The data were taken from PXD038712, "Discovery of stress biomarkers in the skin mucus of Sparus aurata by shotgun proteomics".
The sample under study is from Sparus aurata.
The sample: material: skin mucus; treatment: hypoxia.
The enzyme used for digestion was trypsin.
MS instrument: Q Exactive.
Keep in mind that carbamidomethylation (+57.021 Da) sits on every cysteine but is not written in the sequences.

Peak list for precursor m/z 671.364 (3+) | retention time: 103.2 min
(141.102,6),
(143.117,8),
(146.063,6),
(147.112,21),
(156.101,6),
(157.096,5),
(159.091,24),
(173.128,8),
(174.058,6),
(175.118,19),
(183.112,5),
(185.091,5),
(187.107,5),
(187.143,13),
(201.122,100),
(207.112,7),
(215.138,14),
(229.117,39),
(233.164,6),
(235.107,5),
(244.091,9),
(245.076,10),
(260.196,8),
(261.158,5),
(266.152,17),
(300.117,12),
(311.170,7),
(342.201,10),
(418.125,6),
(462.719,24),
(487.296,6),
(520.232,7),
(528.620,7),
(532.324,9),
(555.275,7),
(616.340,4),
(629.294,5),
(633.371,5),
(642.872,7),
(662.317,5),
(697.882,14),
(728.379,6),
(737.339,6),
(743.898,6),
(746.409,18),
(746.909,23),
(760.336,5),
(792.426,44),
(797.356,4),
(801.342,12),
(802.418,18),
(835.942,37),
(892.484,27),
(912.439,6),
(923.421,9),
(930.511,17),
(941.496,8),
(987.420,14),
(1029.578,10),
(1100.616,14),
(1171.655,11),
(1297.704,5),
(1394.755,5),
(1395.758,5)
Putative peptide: DILSPSDLAAVKWERPSK
Confidence: firm
Next best: none
Modifications: none
Elemental formula: C90H146N24O28
Monoisotopic mass: 2011.0738 Da
Bond coverage: 13 of 17
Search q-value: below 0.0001
From protein: Zgc:136872 (LOC115565930, A0A671WMB8)
Residues: 100-117
Order not shown by the fragments: D1-I2, S6-D7, R15-S17
Peak labels: y(1) 147.11 | y(4) 487.30 | y(5) 616.34 | y(6) 802.42 | y(7) 930.51 | y(8) 1029.58 | y(9) 1100.62 | y(10) 1171.66 | y(11)^2 642.87 | y(13)^2 743.90 | y(14)^2 792.43 | y(15)^2 835.94 | y(16)^2 892.48 | b(2) 229.12 | b(3) 342.20 | y(3)-H2O^2 157.10 | a(2) 201.12 | internal-SP 185.09 | internal-PSD 300.12 | internal-PSDLAA 555.28 | Imm-W 159.09